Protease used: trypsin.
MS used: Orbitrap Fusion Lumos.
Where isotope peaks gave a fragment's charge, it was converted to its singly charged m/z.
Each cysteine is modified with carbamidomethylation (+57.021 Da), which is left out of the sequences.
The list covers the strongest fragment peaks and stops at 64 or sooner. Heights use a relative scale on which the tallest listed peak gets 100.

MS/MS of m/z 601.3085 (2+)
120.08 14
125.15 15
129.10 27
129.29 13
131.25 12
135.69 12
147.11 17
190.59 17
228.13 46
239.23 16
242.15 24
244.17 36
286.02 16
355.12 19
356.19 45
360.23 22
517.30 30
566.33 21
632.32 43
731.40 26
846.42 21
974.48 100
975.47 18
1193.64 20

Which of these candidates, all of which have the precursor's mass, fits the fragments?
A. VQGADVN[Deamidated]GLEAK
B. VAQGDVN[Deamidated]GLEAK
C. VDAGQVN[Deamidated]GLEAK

Answer: A, VQGADVN[Deamidated]GLEAK. The number of matched b and y ions is 8 for A, 6 for B and 4 for C.

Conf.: 99%
Labelled peaks: 129.10: y1-H2O, 147.11: y1, 228.13: b2, 356.19: b4, 517.30: y5, 632.32: y6, 731.40: y7, 846.42: y8, 974.48: y10